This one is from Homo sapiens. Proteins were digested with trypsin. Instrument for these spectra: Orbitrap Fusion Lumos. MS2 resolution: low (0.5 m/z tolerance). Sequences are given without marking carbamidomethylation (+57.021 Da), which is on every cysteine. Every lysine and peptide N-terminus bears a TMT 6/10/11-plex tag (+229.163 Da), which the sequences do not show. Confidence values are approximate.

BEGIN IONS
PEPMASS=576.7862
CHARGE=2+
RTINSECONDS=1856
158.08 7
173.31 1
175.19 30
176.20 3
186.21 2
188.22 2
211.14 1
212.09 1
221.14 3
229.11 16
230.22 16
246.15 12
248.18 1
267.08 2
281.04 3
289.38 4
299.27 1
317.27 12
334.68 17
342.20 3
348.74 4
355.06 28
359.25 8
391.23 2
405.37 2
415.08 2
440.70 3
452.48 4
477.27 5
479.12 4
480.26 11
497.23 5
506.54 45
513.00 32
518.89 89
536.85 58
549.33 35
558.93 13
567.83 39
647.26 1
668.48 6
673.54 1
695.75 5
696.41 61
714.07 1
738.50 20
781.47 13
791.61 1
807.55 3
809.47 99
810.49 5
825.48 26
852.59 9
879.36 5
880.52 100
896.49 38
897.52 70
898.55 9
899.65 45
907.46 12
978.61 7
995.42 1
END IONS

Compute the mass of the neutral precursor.
(m/z − 1.00728) × 2 = 1151.558 Da.

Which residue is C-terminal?
Arginine, symbol R.

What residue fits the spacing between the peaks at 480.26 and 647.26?
Taking the difference yields 167.00, in agreement with serine (S) with phosphorylation, residue mass 167.00.

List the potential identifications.
SYS[Phospho]FIAR
Confidence in the match: confident

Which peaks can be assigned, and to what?
y1-NH3 = 158.08, y1 = 175.19, y2-NH3 = 229.11, y2 = 246.15, a1 = 289.38, b1 = 317.27, y3-NH3 = 342.20, y3 = 359.25, b2 = 480.26, y4 = 506.54, b3-H3PO4 = 549.33, parent-H2O 2+ = 567.83, b3 = 647.26, b4-H3PO4 = 696.41, y6-H3PO4 = 738.50, b5-H3PO4 = 809.47, b5-H3PO4 M+1 = 810.49, b6-H3PO4 = 880.52, b5 = 907.46, b6 = 978.61

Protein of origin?
Calcium homeostasis endoplasmic reticulum protein (CHERP, Q8IWX8), residues 902 to 908.

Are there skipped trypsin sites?
None present.

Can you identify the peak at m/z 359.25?
The signal at m/z 359.25 corresponds to y3, namely the last 3 residues (IAR), charge 1+.

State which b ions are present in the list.
b1, b2, b3, b5 and b6.